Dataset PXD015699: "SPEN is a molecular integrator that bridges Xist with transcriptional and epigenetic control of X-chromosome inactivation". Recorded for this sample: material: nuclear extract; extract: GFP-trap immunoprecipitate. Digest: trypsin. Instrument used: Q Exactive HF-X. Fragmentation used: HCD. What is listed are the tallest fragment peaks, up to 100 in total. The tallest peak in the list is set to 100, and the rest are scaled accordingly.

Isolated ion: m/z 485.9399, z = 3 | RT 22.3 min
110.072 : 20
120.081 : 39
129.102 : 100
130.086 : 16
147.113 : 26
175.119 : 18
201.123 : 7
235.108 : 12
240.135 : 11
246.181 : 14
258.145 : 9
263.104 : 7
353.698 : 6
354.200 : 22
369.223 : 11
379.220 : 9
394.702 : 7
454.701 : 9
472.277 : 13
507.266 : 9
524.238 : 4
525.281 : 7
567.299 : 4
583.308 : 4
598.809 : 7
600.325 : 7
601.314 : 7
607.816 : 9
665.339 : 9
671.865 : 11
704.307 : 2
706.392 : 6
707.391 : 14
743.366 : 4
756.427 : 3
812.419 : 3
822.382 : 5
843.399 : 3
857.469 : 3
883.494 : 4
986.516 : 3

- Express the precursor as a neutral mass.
  From (m/z − 1.00728) × 3 we get 1454.798 Da.

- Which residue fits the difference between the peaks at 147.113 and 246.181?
  It works out to 99.068, which fits valine (V) (residue mass 99.068).

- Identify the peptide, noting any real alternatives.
  IKEVEEKQPEVK
Est. probability: 99%

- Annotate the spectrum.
  y1-H2O: 129.102
y1-NH3: 130.086
y1: 147.113
y2: 246.181
b3-NH3: 354.200
y4: 472.277
y5-NH3: 583.308
y10-H2O^2: 598.809
y10^2: 607.816
y11^2: 671.865
y7: 857.469
y8: 986.516